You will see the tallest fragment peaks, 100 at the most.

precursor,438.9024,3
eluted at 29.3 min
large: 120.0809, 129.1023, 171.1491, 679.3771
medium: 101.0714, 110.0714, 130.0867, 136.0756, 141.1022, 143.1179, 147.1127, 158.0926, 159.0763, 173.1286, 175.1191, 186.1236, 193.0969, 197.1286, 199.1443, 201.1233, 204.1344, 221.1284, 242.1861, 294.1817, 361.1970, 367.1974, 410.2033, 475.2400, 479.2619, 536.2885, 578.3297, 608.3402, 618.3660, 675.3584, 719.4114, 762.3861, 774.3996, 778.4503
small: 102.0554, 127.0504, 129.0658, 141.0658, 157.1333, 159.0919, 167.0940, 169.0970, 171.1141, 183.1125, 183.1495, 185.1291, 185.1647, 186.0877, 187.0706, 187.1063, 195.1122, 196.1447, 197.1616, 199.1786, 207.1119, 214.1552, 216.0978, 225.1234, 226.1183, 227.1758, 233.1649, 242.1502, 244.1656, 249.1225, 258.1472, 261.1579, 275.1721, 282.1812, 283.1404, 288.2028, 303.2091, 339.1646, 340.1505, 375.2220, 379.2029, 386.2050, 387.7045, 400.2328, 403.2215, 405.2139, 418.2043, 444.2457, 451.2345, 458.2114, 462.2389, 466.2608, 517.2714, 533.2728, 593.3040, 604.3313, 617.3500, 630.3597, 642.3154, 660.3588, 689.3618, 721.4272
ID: QLDALNK[Carbamidomethyl]NWR
Probability: 40%
Fragment annotation:
ion	m/z
y1	175.1191
y2	361.1970
y3	475.2400
y4	660.3588
y5	774.3996
y5++	387.7045
y6++	444.2457
b2	242.1502
y1-NH3	158.0926
y3-NH3	458.2114
b2-NH3	225.1234
b3-H2O	339.1646
b3-NH3	340.1505
b4-H2O	410.2033
a1	101.0714
a2	214.1552
imm(W)	159.0919

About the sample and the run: The material is from Equus caballus. Embryo samples concentrated on 10K Amicon filters, short SDS-PAGE, in-gel reduction, alkylation, LysC and trypsin digestion; nano-LC on a 50 cm C18 EasySpray column coupled to a Q Exactive HF-X, data-dependent acquisition, MaxQuant analysis. Experimental condition: material: embryo (conceptus). Protein digestion was performed with trypsin. Fragmentation technique: HCD.